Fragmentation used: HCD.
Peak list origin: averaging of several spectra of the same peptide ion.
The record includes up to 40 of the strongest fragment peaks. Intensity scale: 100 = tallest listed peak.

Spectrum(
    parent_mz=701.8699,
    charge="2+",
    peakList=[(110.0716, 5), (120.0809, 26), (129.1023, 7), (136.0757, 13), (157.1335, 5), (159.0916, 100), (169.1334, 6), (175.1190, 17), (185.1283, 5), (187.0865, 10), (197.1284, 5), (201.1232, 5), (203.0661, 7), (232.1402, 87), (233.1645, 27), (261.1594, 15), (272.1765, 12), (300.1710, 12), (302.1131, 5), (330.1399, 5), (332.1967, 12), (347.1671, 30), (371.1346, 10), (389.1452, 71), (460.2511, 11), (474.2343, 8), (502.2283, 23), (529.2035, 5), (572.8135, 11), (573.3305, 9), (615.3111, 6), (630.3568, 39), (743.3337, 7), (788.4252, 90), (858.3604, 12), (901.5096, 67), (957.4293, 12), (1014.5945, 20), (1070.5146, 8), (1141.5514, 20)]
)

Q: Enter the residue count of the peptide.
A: The peptide is 13 residues long.

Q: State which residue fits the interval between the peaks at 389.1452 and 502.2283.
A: A difference of 113.0831 is observed; it matches leucine or isoleucine (L/I), residue mass 113.0841.

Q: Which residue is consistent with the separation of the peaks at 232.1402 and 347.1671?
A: The spacing of 115.0269 matches asparagine (N) with deamidation, whose residue mass is 115.0269.

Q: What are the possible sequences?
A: SDWLLSAGLIN[Deamidated]GR
Posterior probability: 0.99
Close rivals: none in contention

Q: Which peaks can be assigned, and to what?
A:
175.1190  y1
232.1402  y2
347.1671  y3
460.2511  y4
573.3305  y5
630.3568  y6
788.4252  y8
901.5096  y9
1014.5945  y10
203.0661  b2
389.1452  b3
502.2283  b4
615.3111  b5
330.1399  y3-NH3
371.1346  b3-H2O
474.2343  a4
201.1232  int(LS)
272.1765  int(WL-CO)
300.1710  int(WL)
302.1131  int(DW)
159.0916  immonium W

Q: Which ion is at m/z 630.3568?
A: The peak at m/z 630.3568 is y6: the last 6 residues (GLINGR), charge 1+.

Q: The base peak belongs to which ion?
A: The peak at m/z 159.0916 is assigned to immonium W, which represents the immonium ion of tryptophan.

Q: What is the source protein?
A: 5-methyltetrahydropteroyltriglutamate--homocysteine methyltransferase (metE, P25665), residues 282 to 294.